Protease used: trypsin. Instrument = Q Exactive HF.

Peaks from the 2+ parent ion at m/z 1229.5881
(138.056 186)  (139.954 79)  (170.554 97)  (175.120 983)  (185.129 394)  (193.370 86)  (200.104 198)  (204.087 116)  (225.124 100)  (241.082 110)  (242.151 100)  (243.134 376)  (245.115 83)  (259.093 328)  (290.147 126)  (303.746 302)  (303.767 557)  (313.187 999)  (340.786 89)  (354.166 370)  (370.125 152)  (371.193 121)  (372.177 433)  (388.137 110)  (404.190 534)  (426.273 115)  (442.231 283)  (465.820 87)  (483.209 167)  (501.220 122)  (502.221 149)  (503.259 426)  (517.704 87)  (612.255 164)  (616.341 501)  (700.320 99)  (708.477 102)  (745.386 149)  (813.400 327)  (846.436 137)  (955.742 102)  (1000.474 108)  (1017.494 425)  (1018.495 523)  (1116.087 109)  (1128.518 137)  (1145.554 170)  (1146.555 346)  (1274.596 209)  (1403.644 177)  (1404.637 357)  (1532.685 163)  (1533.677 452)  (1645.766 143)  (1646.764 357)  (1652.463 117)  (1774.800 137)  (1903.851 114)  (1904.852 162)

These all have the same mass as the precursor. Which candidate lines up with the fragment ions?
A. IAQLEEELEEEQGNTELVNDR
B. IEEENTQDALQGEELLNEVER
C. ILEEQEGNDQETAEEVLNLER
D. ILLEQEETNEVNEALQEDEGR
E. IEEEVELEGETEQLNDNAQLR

Candidate A: IAQLEEELEEEQGNTELVNDR.

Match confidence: 99%
Interpreted peaks: [(175.120, "y1"), (290.147, "y2"), (404.190, "y3"), (503.259, "y4"), (616.341, "y5"), (745.386, "y6"), (846.436, "y7"), (1017.494, "y9"), (1145.554, "y10"), (1274.596, "y11"), (1403.644, "y12"), (1532.685, "y13"), (1645.766, "y14"), (1774.800, "y15"), (1903.851, "y16"), (185.129, "b2"), (313.187, "b3"), (426.273, "b4"), (813.400, "b7"), (1000.474, "y9-NH3"), (1128.518, "y10-NH3"), (200.104, "internal AQ"), (225.124, "internal LE-H2O"), (241.082, "internal EE-H2O"), (242.151, "internal QL"), (243.134, "internal LE"), (259.093, "internal EE"), (354.166, "internal LEE-H2O"), (370.125, "internal EEE-H2O"), (371.193, "internal QLE"), (372.177, "internal LEE"), (388.137, "internal EEE"), (442.231, "internal AQLE"), (501.220, "internal LEEE"), (1018.495, "y9 13C"), (1904.852, "y16 13C")]